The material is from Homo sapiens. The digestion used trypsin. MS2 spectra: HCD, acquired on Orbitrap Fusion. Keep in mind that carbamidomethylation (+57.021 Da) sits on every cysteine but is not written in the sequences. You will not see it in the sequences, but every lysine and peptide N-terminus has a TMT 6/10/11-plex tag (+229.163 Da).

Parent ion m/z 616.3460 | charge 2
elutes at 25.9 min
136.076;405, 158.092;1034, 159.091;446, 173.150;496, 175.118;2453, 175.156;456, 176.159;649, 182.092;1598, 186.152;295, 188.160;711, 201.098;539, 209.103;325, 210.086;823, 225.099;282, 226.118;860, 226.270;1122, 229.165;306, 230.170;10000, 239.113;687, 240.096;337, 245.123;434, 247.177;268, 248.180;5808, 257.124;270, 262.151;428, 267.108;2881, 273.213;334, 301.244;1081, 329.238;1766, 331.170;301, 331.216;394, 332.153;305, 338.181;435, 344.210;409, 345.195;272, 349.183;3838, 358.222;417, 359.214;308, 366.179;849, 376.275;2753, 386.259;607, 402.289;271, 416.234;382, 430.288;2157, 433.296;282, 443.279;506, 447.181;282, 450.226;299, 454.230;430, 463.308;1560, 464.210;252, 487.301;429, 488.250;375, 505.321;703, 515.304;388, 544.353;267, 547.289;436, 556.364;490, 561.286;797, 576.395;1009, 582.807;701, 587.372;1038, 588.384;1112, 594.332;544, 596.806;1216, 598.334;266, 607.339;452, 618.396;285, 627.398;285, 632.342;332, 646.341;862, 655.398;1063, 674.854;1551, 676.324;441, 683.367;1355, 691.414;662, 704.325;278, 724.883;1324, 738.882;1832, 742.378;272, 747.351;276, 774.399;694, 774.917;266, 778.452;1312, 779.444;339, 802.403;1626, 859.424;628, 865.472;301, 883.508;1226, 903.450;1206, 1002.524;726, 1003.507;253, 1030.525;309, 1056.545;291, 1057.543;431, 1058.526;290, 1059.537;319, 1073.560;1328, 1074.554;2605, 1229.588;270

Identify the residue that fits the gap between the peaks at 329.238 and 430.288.
gap=101.050; residue=threonine (T); residue mass=101.048

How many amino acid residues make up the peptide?
The peptide has 9 residues.

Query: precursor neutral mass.
Mass (neutral) 1230.677 Da, computed as (m/z − 1.00728) × 2.

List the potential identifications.
VTPQIDSSR
Assignment confidence: 0.99

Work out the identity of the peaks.
175.118 -> y1; 262.151 -> y2; 349.183 -> y3; 464.210 -> y4; 802.403 -> y7; 903.450 -> y8; 329.238 -> b1; 430.288 -> b2; 655.398 -> b4; 883.508 -> b6; 158.092 -> y1-NH3; 245.123 -> y2-NH3; 331.170 -> y3-H2O; 332.153 -> y3-NH3; 447.181 -> y4-NH3; 301.244 -> a1; 402.289 -> a2; 627.398 -> a4; 607.339 -> parent-H2O^2; 454.230 -> internal PQID; 230.170 -> whole tag

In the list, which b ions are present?
b1, b2, b4 and b6.

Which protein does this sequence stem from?
Krueppel-like factor 10 (KLF10, Q13118), residues 357 to 365.

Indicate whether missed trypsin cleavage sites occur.
None were missed.